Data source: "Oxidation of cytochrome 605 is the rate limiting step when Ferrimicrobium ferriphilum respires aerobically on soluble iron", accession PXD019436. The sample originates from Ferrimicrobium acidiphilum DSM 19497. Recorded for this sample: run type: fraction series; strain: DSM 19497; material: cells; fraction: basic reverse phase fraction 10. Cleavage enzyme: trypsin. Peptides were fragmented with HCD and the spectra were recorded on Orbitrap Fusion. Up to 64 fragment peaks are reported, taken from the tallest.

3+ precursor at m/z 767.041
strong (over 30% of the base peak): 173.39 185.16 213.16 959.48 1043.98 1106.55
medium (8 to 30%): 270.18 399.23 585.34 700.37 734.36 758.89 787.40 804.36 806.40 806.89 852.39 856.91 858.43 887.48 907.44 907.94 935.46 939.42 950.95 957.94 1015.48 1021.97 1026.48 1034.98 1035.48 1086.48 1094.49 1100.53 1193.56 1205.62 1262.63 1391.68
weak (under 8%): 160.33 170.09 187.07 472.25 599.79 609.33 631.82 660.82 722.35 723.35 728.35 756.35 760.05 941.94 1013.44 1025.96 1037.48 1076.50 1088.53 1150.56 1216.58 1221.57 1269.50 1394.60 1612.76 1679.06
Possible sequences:
1. VLGQ[+0.9840]STTGYQ[+0.9840]GVFTASDLSTHK: secure, 99%
Chemical formula: C100H155N25O37
Monoisotopic mass: 2298.1016 Da
Matched intensity: 68%
Protein: Lipoprotein (FEAC_11280, A0A0D8FV87)
Neutral mass: 2298.101 Da
Order not fixed by the main ion series: G8-Y9, S19-K22
Fragment assignments: 472.25 -> y4 | 585.34 -> y5 | 700.37 -> y6 | 787.40 -> y7 | 858.43 -> y8 | 959.48 -> y9 | 1106.55 -> y10 | 1205.62 -> y11 | 1262.63 -> y12 | 631.82 -> y12²⁺ | 1391.68 -> y13 | 806.40 -> y15²⁺ | 856.91 -> y16²⁺ | 907.44 -> y17²⁺ | 950.95 -> y18²⁺ | 1015.48 -> y19²⁺ | 1043.98 -> y20²⁺ | 1100.53 -> y21²⁺ | 213.16 -> b2 | 270.18 -> b3 | 399.23 -> b4 | 1037.48 -> b10 | 1094.49 -> b11 | 1193.56 -> b12 | 1088.53 -> y10-H2O | 941.94 -> y18-H2O²⁺ | 1034.98 -> y20-H2O²⁺ | 1035.48 -> y20-NH3²⁺ | 728.35 -> b8-NH3 | 1076.50 -> b11-H2O | 185.16 -> a2 | 187.07 -> internal GQ[+0.9840] | 907.94 -> y17²⁺+i